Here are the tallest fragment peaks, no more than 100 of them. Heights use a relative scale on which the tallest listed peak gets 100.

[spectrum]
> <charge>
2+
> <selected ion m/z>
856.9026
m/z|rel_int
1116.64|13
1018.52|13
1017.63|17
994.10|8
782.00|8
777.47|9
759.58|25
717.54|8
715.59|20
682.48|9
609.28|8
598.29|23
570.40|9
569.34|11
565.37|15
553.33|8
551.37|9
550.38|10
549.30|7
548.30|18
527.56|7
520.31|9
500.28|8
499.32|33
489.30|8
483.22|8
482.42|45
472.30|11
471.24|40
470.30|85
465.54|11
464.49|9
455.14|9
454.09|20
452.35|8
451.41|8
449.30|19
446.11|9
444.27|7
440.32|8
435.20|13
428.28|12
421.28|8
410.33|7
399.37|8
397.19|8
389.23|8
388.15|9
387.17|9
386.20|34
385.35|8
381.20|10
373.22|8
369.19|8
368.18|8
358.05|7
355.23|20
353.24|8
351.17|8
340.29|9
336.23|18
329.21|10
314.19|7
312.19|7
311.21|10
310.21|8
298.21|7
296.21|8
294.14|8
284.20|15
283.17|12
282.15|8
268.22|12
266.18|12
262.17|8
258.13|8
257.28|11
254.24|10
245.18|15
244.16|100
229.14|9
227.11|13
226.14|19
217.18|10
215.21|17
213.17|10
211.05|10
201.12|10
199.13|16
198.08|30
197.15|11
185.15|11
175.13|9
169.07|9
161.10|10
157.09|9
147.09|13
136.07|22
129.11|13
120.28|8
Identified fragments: 129.11 y1-H2O, 136.07 immonium Y, 147.09 y1, 161.10 a2, 226.14 y2-H2O, 244.16 y2, 355.23 y3-H2O, 373.22 y3, 386.20 b4-H3PO4, 387.17 b4-H3PO4 iso1, 399.37 y7(2+), 470.30 y4, 499.32 b5-H3PO4, 500.28 b5-H3PO4 iso1, 569.34 y5, 598.29 b6-H3PO4, 682.48 y6, 1017.63 y9, 1018.52 y9 iso1, 1116.64 y10
Best candidate: GMNT[+79.9663]LVGYDLVPEPK
Confidence: near certain, 99%
Other possibilities: none close
Monoisotopic mass: 1711.7892 Da
Bond coverage: 9 of 14
Protein's organism: Mus musculus
Order not shown by the fragments: G1-L5, G7-Y8

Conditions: This one is from Mus musculus. Acquisition instrument: Orbitrap Fusion Lumos. Fragment masses are of low resolution, good to about 0.5 m/z.